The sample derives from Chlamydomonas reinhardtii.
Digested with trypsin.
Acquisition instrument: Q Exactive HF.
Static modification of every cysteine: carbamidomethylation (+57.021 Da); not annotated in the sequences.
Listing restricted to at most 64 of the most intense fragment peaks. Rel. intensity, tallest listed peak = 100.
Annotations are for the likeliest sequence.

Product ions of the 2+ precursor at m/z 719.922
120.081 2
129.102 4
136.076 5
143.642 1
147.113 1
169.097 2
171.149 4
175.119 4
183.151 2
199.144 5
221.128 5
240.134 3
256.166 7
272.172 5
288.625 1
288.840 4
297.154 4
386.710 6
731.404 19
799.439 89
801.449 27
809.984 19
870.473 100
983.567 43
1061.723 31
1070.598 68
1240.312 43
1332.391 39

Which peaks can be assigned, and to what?
175.119 -> y_1, 272.172 -> y_2, 799.439 -> y_8, 870.473 -> y_9, 983.567 -> y_10, 1070.598 -> y_11, 199.144 -> b_2, 256.166 -> b_3, 171.149 -> a_2

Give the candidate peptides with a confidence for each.
VVGLSLAAATANVPR [0.99]

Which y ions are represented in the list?
y1, y2, y8, y9, y10 and y11.

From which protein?
methylcrotonoyl-CoA carboxylase (CHLRE_03g181200v5, A0A2K3DXT5), residues 584 to 598.

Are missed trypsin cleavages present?
None.